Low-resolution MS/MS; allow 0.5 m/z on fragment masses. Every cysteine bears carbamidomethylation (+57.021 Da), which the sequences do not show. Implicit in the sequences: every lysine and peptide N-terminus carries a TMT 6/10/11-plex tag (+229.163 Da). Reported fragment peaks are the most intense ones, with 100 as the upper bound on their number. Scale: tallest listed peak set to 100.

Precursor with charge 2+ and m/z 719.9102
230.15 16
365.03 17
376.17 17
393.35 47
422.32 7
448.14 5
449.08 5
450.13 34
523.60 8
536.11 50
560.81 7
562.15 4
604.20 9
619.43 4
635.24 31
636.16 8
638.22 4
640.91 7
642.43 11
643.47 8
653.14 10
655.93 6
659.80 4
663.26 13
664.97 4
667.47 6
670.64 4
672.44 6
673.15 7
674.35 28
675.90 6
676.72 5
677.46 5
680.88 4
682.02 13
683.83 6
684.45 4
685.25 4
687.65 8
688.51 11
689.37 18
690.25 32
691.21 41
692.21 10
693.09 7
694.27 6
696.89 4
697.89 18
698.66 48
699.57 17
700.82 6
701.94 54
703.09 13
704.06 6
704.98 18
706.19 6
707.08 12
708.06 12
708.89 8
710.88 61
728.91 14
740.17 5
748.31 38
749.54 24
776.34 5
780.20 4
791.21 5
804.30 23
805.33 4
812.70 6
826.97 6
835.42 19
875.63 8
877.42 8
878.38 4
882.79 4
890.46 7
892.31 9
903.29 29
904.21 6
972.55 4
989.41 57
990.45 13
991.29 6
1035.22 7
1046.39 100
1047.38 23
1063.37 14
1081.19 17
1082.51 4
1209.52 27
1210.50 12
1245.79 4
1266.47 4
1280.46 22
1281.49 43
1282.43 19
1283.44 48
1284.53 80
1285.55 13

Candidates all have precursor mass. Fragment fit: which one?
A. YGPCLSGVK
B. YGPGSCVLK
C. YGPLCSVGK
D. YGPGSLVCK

D, sequence YGPGSLVCK.

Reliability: confident
Peak annotations: {"365.03": "a1", "376.17": "y1", "450.13": "b2", "536.11": "y2", "604.20": "b4", "635.24": "y3", "636.16": "y3 13C", "663.26": "a5", "673.15": "b5-18", "691.21": "b5", "692.21": "b5 13C", "710.88": "parent-18^2", "748.31": "y4", "776.34": "a6", "804.30": "b6", "805.33": "b6 13C", "835.42": "y5", "892.31": "y6", "903.29": "b7", "904.21": "b7 13C", "989.41": "y7", "990.45": "y7 13C", "1046.39": "y8", "1047.38": "y8 13C", "1063.37": "b8"}